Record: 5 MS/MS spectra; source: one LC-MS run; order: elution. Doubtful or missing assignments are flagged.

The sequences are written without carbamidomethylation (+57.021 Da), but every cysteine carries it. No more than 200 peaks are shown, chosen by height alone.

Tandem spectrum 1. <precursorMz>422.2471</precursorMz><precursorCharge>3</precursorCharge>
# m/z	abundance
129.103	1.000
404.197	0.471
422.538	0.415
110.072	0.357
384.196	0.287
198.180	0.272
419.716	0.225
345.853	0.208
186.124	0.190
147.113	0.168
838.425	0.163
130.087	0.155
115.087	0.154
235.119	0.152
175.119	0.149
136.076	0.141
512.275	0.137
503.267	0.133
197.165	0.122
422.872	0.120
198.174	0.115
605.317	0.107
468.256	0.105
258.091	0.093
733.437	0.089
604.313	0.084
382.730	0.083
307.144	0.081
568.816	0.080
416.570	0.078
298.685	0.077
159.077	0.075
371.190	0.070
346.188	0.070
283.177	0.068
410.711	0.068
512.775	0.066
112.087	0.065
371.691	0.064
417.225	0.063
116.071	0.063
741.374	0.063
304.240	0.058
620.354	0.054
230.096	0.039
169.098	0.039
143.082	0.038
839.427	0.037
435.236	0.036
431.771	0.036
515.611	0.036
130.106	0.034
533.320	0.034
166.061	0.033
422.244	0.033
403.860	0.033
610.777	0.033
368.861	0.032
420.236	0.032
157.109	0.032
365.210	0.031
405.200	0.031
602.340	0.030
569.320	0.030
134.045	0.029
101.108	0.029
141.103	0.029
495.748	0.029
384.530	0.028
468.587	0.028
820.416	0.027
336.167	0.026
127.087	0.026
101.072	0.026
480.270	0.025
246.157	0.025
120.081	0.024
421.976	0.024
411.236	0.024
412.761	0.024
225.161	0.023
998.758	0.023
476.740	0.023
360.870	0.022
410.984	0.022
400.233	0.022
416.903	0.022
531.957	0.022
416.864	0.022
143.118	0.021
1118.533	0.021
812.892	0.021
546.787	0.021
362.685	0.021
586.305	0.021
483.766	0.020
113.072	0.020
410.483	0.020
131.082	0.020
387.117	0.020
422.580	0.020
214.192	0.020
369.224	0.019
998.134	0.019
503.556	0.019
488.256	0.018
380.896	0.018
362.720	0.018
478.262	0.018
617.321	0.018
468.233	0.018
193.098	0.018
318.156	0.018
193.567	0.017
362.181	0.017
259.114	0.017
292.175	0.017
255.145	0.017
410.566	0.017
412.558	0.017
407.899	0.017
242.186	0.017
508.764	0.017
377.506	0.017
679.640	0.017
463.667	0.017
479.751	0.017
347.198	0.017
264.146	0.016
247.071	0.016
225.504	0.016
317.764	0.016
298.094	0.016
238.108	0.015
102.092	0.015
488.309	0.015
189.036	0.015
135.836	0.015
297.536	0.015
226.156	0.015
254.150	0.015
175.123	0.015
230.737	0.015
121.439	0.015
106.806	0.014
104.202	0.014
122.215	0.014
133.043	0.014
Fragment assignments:
147.11 → y1 +K
307.14 → y2 +C
404.20 → y3 +P
503.27 → y4 +V
604.31 → y5 +T
741.37 → y6 +H
371.19 → y6^2
838.43 → y7 +P
419.72 → y7^2
483.77 → y8^2 +K
512.28 → y9^2 +G
568.82 → y10^2 +I
242.19 → b2 +KI
129.10 → y1-H2O
130.09 → y1-NH3
586.31 → y5-H2O
362.18 → y6-H2O^2
820.42 → y7-H2O
410.71 → y7-H2O^2
225.16 → b2-NH3
141.10 → b3-H2O^2
101.11 → a1
214.19 → a2
416.57 → parent-NH3^3
422.24 → parent^3
283.18 → internal GKP
318.16 → internal PHT-H2O
336.17 → internal PHT
420.24 → internal GKPH
435.24 → internal PHTV
110.07 → immonium H
133.04 → immonium C(cam)
130.11 → y1-H2O M+1
371.69 → y6^2 M+1
405.20 → y3 M+1
416.90 → parent-NH3^3 M+1
422.58 → parent^3 M+1
512.78 → y9^2 M+1
569.32 → y10^2 M+1
839.43 → y7 M+1
Top candidate: KIGKPHTVPCK
Probability: 99%
Modified residues: only the fixed ones; Chemical formula: C56H97N17O14S; Explained intensity: 44%

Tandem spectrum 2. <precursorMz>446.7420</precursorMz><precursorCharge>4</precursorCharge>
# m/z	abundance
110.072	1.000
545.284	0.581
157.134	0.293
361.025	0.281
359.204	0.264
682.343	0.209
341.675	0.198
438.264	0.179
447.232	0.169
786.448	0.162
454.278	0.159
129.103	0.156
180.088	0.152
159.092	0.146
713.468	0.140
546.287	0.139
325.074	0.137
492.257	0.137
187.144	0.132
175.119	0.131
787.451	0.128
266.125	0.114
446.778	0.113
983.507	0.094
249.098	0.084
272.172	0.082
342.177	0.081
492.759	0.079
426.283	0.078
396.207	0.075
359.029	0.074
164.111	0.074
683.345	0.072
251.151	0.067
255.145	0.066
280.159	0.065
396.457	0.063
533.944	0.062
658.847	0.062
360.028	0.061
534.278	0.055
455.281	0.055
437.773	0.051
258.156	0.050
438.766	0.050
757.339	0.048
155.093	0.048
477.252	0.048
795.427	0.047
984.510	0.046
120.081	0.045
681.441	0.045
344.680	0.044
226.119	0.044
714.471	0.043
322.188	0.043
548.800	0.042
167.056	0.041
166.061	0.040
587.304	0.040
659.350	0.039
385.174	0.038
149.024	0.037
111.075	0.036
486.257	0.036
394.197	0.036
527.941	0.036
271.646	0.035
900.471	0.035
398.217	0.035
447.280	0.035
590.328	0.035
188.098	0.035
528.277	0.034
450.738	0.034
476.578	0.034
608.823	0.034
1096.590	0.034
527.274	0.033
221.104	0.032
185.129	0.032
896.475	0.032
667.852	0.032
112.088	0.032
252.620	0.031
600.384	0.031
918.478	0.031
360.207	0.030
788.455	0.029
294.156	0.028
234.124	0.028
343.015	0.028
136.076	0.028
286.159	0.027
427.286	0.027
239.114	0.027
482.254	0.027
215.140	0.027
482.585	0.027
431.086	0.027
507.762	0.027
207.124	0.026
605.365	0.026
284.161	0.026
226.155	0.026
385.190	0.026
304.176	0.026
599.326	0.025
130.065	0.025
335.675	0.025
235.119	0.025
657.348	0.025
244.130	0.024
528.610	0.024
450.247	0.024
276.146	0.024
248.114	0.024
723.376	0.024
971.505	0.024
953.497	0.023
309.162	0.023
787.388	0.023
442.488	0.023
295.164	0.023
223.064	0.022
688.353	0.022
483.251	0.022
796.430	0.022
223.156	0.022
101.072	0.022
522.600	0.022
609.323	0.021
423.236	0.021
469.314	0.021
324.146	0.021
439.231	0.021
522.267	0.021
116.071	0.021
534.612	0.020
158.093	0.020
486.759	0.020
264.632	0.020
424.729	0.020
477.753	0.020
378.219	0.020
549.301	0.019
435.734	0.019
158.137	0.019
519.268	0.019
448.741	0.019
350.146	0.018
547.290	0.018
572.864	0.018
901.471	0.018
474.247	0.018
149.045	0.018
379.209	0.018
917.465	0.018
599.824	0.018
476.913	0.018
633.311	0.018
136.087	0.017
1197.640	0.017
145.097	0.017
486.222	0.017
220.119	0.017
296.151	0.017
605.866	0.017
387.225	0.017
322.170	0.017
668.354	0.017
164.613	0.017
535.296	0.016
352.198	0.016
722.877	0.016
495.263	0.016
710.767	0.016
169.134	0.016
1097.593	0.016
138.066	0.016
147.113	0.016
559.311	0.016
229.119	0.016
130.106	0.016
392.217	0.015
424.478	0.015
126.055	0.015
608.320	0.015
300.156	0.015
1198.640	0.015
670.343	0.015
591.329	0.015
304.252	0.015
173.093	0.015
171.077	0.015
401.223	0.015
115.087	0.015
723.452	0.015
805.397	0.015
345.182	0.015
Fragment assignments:
175.12 → y1 +R
272.17 → y2 +P
359.20 → y3 +S
545.28 → y4 +W
682.34 → y5 +H
341.68 → y5^2
795.43 → y6 +L
398.22 → y6^2
896.48 → y7 +T
448.74 → y7^2
983.51 → y8 +S
492.26 → y8^2
1096.59 → y9 +I
548.80 → y9^2
1197.64 → y10 +T
599.33 → y10^2
667.85 → y11^2 +H
533.94 → y13^3 +HQ
185.13 → b2 +AL
322.19 → b3 +H
450.25 → b4 +Q
587.30 → b5 +H
294.16 → b5^2
688.35 → b6 +T
344.68 → b6^2
401.22 → b7^2 +I
495.26 → b9^2 +ST
158.09 → y1-NH3
255.15 → y2-NH3
527.27 → y4-H2O
264.63 → y4-NH3^2
483.25 → y8-H2O^2
658.85 → y11-H2O^2
722.88 → y12-H2O^2
304.18 → b3-H2O
670.34 → b6-H2O
335.68 → b6-H2O^2
392.22 → b7-H2O^2
435.73 → b8-H2O^2
971.51 → b9-H2O
486.26 → b9-H2O^2
157.13 → a2
559.31 → a5
187.14 → internal TI-CO
215.14 → internal TI
221.10 → internal HT-H2O
223.16 → internal LH-CO
239.11 → internal HT
251.15 → internal LH
266.13 → internal HQ
296.15 → internal HW-CO
324.15 → internal HW
352.20 → internal HTI
379.21 → internal LHQ
439.23 → internal HTIS
101.07 → immonium Q
110.07 → immonium H
112.09 → immonium R-NH3
159.09 → immonium W
111.08 → immonium H M+1
158.14 → a2 M+1
342.18 → y5^2 M+1
345.18 → b6^2 M+1
360.21 → y3 M+1
486.76 → b9-H2O^2 M+1
492.76 → y8^2 M+1
534.28 → y13^3 M+1
534.61 → y13^3 M+2
546.29 → y4 M+1
547.29 → y4 M+2
549.30 → y9^2 M+1
599.82 → y10^2 M+1
659.35 → y11-H2O^2 M+1
668.35 → y11^2 M+1
683.35 → y5 M+1
723.38 → y12-H2O^2 M+1
796.43 → y6 M+1
984.51 → y8 M+1
1097.59 → y9 M+1
1198.64 → y10 M+1
Top candidate: ALHQHTISTLHWSPR
Probability: 99%
Modified residues: none; Chemical formula: C80H122N26O21; Explained intensity: 53%

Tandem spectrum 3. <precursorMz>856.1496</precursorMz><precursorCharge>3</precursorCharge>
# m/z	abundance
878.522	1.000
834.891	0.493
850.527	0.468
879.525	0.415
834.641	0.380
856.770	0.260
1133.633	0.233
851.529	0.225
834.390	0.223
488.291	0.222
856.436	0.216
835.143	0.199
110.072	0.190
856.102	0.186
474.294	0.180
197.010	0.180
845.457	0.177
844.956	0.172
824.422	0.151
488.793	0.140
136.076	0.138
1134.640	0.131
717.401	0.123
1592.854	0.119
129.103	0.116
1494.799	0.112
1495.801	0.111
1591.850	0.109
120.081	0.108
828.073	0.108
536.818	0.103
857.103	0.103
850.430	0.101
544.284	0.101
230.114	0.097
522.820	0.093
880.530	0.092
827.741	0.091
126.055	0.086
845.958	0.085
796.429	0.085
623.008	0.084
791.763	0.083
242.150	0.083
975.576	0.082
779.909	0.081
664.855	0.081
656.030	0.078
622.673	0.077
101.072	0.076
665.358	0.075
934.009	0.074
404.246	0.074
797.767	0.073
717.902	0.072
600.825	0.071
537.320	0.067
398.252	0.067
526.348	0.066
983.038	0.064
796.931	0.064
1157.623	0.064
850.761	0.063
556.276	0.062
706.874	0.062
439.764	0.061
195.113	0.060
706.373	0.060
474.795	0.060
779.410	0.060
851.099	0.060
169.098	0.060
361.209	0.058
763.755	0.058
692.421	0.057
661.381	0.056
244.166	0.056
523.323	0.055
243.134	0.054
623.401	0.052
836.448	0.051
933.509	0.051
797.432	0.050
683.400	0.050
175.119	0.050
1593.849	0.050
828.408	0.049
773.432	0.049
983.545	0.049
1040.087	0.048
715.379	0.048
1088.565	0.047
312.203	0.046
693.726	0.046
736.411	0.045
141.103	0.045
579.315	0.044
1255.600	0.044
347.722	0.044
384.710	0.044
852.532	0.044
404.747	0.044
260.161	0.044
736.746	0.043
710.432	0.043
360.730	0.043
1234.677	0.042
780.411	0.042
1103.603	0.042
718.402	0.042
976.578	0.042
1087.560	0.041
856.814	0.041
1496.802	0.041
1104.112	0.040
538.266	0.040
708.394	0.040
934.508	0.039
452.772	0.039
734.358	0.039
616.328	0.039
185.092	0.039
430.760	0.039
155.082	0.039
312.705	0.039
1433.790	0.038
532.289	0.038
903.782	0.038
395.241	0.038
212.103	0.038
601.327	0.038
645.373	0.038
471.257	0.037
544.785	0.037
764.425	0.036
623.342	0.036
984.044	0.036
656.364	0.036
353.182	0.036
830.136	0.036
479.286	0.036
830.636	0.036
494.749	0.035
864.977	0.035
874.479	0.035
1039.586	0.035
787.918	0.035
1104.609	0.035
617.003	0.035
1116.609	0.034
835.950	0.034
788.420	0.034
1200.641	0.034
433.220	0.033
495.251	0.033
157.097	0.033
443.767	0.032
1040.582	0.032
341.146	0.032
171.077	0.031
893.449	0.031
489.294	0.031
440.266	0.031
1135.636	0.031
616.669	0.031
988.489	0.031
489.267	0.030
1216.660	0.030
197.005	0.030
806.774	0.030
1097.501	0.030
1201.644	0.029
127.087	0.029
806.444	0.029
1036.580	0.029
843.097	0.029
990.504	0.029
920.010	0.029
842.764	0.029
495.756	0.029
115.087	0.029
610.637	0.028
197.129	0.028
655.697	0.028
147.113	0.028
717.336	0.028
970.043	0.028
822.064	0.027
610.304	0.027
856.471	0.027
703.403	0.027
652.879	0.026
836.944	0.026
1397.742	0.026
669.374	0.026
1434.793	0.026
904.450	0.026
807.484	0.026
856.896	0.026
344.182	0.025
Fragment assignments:
260.16 → y2 +QI
361.21 → y3 +T
489.27 → y4 +Q
1036.58 → y9
1133.63 → y10 +P
1234.68 → y11 +T
1397.74 → y12 +Y
1494.80 → y13 +P
1591.85 → y14 +P
796.43 → y14^2
844.96 → y15^2 +P
398.25 → b4
526.35 → b5 +K
623.40 → b6 +P
312.20 → b6^2
710.43 → b7 +S
807.48 → b8 +P
404.25 → b8^2
878.52 → b9 +A
439.76 → b9^2
975.58 → b10 +P
488.29 → b10^2
536.82 → b11^2 +P
1433.79 → b14 +PYT
717.40 → b14^2
864.98 → b17^2 +PPT
933.51 → b18^2 +H
983.04 → b19^2 +V
1039.59 → b20^2 +L
1103.60 → b21^2 +Q
242.15 → y2-H2O
243.13 → y2-NH3
344.18 → y3-NH3
471.26 → y4-H2O
1116.61 → y10-NH3
1216.66 → y11-H2O
787.92 → y14-NH3^2
835.95 → y15-H2O^2
836.45 → y15-NH3^2
692.42 → b7-H2O
395.24 → b8-H2O^2
430.76 → b9-H2O^2
479.29 → b10-H2O^2
708.39 → b14-H2O^2
850.53 → a9
141.10 → internal PA-CO
157.10 → internal PS-CO
169.10 → internal PA
185.09 → internal PS
195.11 → internal PP
212.10 → internal QT-H2O
230.11 → internal QT
353.18 → internal PSPA
433.22 → internal PPTH
532.29 → internal PPTHV
556.28 → internal PPPYT
645.37 → internal PPTHVL
101.07 → immonium Q
110.07 → immonium H
136.08 → immonium Y
312.71 → b6^2 M+1
404.75 → b8^2 M+1
440.27 → b9^2 M+1
488.79 → b10^2 M+1
489.29 → b10^2 M+2
537.32 → b11^2 M+1
717.90 → b14^2 M+1
718.40 → b14^2 M+2
788.42 → y14-NH3^2 M+1
796.93 → y14^2 M+1
797.43 → y14^2 M+2
836.94 → y15-NH3^2 M+1
845.46 → y15^2 M+1
845.96 → y15^2 M+2
851.53 → a9 M+1
852.53 → a9 M+2
879.53 → b9 M+1
880.53 → b9 M+2
934.01 → b18^2 M+1
934.51 → b18^2 M+2
976.58 → b10 M+1
983.55 → b19^2 M+1
984.04 → b19^2 M+2
1040.09 → b20^2 M+1
1040.58 → b20^2 M+2
1104.11 → b21^2 M+1
1104.61 → b21^2 M+2
1134.64 → y10 M+1
1135.64 → y10 M+2
1434.79 → b14 M+1
1495.80 → y13 M+1
1496.80 → y13 M+2
1592.85 → y14 M+1
1593.85 → y14 M+2
Top candidate: ARGIKPSPAPPPYTPPTHVLQTQI
Probability: 99%
Modified residues: none; Chemical formula: C118H188N32O32; Explained intensity: 52%

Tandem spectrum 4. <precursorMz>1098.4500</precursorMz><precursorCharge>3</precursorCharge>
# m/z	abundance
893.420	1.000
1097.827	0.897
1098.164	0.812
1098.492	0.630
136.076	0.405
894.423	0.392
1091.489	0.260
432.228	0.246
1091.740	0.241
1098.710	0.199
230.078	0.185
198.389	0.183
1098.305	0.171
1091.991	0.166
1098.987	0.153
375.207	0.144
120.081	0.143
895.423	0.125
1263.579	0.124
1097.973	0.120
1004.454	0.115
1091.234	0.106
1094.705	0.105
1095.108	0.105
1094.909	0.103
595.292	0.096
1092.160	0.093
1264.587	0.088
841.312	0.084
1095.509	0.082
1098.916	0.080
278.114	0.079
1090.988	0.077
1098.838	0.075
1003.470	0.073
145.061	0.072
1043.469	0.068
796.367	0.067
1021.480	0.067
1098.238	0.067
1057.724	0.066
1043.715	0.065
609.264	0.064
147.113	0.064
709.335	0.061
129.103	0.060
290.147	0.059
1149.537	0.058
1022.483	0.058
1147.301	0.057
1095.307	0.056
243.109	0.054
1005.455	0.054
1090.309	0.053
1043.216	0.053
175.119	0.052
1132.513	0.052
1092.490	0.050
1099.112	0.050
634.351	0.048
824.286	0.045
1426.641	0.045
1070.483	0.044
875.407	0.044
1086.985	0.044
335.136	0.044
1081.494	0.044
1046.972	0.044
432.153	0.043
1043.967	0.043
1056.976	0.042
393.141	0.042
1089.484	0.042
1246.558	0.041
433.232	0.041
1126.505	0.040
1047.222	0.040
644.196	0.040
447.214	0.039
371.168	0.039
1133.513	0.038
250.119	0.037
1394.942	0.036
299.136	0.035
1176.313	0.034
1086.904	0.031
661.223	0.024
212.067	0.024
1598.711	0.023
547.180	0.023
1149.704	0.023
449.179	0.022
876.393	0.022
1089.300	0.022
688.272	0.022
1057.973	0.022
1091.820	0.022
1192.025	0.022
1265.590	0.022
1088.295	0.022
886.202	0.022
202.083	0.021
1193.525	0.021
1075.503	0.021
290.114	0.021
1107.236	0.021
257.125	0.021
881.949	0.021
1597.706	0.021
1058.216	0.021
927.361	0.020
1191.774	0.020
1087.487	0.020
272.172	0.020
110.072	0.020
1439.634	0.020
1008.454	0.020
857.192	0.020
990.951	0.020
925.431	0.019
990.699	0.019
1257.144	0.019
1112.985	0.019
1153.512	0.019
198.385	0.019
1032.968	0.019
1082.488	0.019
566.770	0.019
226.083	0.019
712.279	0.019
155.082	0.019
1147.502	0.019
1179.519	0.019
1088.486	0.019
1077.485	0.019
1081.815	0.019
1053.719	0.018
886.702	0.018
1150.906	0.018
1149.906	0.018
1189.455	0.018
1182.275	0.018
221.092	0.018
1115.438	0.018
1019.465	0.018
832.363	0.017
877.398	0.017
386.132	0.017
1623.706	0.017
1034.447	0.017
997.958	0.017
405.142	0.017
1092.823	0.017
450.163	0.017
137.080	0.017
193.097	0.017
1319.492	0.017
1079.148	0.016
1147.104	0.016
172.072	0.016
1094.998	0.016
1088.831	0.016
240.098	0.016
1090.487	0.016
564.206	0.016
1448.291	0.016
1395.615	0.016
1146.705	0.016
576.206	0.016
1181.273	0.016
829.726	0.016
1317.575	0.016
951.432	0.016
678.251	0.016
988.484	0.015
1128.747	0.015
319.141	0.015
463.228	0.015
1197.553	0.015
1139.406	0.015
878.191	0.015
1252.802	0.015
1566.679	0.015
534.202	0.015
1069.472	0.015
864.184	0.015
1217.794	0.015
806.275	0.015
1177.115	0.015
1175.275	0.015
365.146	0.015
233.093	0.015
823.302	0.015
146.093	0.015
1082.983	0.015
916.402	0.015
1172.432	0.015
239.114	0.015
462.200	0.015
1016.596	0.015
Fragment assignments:
147.11 → y1 +K
375.21 → y3 +PM
432.23 → y4 +G
595.29 → y5 +Y
709.34 → y6 +N
796.37 → y7 +S
893.42 → y8 +P
447.21 → y8^2
1021.48 → y9 +Q
1149.54 → y10 +Q
1263.58 → y11 +N
1426.64 → y12 +Y
1597.71 → y14 +GN
230.08 → b2 +DN
393.14 → b3 +Y
450.16 → b4 +G
564.21 → b6 +GG
678.25 → b7 +N
841.31 → b8 +Y
1319.49 → b13
129.10 → y1-H2O
875.41 → y8-H2O
876.39 → y8-NH3
1003.47 → y9-H2O
1004.45 → y9-NH3
1132.51 → y10-NH3
1246.56 → y11-NH3
212.07 → b2-H2O
432.15 → b4-H2O
547.18 → b6-NH3
661.22 → b7-NH3
823.30 → b8-H2O
824.29 → b8-NH3
1139.41 → b12-NH3
202.08 → a2
365.15 → a3
145.06 → internal GS
155.08 → internal GP
172.07 → internal GN
193.10 → internal YG-CO
221.09 → internal YG
243.11 → internal NQ
250.12 → internal NY-CO
257.13 → internal QQ
278.11 → internal NY
299.14 → internal PSN
319.14 → internal FGN
335.14 → internal NYG
371.17 → internal NQQ
449.18 → internal GNYN
462.20 → internal PSNY
120.08 → immonium F
136.08 → immonium Y
137.08 → immonium Y M+1
433.23 → y4 M+1
877.40 → y8-NH3 M+1
894.42 → y8 M+1
895.42 → y8 M+2
1005.46 → y9-NH3 M+1
1022.48 → y9 M+1
1133.51 → y10-NH3 M+1
1264.59 → y11 M+1
1265.59 → y11 M+2
1598.71 → y14 M+1
Top candidate: DNYGGGNYGSGNYN[Deamidated]DFGNYNQQPSNYGPMK
Probability: 35%
Alternative assignments: DNYGGGNYGSGN[Deamidated]YNDFGNYNQQPSNYGPMK (prob. 30%); DNYGGGNYGSGNYNDFGNYNQQPSNYGPMK at M+1 (prob. 25%); DNYGGGNYGSGNYNDFGN[Deamidated]YNQQPSNYGPMK (prob. 5%)

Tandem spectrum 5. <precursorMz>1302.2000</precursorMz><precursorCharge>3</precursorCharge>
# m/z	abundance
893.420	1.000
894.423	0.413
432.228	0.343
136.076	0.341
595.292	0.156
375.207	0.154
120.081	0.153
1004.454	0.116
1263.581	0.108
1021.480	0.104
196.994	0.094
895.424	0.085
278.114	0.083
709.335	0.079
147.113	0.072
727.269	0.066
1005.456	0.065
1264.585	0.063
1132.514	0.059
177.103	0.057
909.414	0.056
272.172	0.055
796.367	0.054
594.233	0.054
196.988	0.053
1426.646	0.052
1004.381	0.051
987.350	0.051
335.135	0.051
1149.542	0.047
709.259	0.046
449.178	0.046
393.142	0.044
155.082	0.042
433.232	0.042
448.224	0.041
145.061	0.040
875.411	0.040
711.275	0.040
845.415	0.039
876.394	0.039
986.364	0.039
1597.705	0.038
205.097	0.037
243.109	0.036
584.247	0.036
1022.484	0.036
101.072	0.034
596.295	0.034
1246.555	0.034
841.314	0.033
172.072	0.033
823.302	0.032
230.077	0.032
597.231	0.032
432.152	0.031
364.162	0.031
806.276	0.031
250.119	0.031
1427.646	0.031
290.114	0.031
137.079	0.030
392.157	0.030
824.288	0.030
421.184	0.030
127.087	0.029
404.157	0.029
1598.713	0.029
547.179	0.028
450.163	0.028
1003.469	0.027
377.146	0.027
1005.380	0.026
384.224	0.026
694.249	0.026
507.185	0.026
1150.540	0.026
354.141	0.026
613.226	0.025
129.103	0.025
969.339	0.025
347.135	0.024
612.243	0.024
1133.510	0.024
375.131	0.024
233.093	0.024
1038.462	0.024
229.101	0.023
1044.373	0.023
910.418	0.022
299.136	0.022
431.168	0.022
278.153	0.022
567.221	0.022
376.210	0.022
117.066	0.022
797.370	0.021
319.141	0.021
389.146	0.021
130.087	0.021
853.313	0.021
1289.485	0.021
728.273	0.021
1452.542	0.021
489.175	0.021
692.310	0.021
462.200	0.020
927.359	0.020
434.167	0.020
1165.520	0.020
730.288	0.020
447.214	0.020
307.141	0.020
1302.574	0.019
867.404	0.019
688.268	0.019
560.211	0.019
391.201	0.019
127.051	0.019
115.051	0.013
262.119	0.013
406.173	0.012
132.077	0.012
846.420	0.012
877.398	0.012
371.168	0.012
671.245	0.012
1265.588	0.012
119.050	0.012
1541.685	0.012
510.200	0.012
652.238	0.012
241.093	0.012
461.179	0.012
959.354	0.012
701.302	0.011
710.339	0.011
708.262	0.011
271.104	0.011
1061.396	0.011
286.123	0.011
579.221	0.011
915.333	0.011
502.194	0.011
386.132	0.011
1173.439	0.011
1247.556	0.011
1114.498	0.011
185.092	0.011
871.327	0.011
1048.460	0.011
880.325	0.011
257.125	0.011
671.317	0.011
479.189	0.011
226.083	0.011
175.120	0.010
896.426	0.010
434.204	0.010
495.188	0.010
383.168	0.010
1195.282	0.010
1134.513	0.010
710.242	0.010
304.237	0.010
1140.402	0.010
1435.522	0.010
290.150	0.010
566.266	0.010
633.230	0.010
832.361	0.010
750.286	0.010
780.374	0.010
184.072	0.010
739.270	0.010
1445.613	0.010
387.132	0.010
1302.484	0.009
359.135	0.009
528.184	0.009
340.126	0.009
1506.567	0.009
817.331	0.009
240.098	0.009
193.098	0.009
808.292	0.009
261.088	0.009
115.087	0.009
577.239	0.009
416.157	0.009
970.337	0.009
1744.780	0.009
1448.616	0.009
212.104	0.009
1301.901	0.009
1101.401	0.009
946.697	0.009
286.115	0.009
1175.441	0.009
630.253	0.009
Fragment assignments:
147.11 → y1 +K
278.15 → y2 +M
375.21 → y3 +P
432.23 → y4 +G
595.29 → y5 +Y
709.34 → y6 +N
796.37 → y7 +S
893.42 → y8 +P
447.21 → y8^2
1021.48 → y9 +Q
1149.54 → y10 +Q
1263.58 → y11 +N
1426.65 → y12 +Y
1597.71 → y14 +GN
1744.78 → y15 +F
115.05 → b2 +GG
278.11 → b3 +Y
335.14 → b4 +G
392.16 → b5 +G
449.18 → b6 +G
612.24 → b7 +Y
727.27 → b8 +D
841.31 → b9 +N
1004.38 → b10 +Y
1061.40 → b11 +G
1175.44 → b13 +GG
1289.49 → b14 +N
1452.54 → b15 +Y
129.10 → y1-H2O
130.09 → y1-NH3
692.31 → y6-NH3
875.41 → y8-H2O
876.39 → y8-NH3
1003.47 → y9-H2O
1004.45 → y9-NH3
1132.51 → y10-NH3
566.27 → y10-H2O^2
1246.56 → y11-NH3
431.17 → b6-H2O
594.23 → b7-H2O
709.26 → b8-H2O
823.30 → b9-H2O
824.29 → b9-NH3
986.36 → b10-H2O
987.35 → b10-NH3
1044.37 → b11-NH3
1101.40 → b12-NH3
1435.52 → b15-NH3
250.12 → a3
307.14 → a4
364.16 → a5
421.18 → a6
584.25 → a7
117.07 → internal GS-CO
127.05 → internal GS-H2O
127.09 → internal GP-CO
145.06 → internal GS
155.08 → internal GP
172.07 → internal GN
177.10 → internal FG-CO
185.09 → internal PS
205.10 → internal FG
229.10 → internal PM
230.08 → internal DN
243.11 → internal NQ
257.13 → internal QQ
286.12 → internal GGGN
286.12 → internal GPM
299.14 → internal PSN
319.14 → internal FGN
371.17 → internal NQQ
377.15 → internal NDF
393.14 → internal YDN
406.17 → internal YNQ
434.17 → internal NDFG
450.16 → internal GYDN
462.20 → internal PSNY
507.19 → internal NYND
101.07 → immonium Q
120.08 → immonium F
136.08 → immonium Y
137.08 → immonium Y M+1
376.21 → y3 M+1
433.23 → y4 M+1
596.30 → y5 M+1
710.34 → y6 M+1
728.27 → b8 M+1
797.37 → y7 M+1
877.40 → y8-NH3 M+1
894.42 → y8 M+1
895.42 → y8 M+2
896.43 → y8 M+3
1005.38 → b10 M+1
1005.46 → y9-NH3 M+1
1022.48 → y9 M+1
1133.51 → y10-NH3 M+1
1134.51 → y10-NH3 M+2
1150.54 → y10 M+1
1247.56 → y11-NH3 M+1
1264.59 → y11 M+1
1265.59 → y11 M+2
1427.65 → y12 M+1
1598.71 → y14 M+1
Top candidate: GGYGGGYDNYGGGNYGSGNYNDFGNYNQQPSNYGPMK at M+1
Probability: 80%
Alternative assignments: something else (prob. 20%)

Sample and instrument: The sample originates from Homo sapiens. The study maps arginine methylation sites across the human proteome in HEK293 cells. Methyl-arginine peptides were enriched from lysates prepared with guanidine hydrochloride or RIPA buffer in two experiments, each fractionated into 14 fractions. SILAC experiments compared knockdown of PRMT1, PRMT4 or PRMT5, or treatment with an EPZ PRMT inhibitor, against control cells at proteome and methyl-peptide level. Peptide fragmentation: HCD.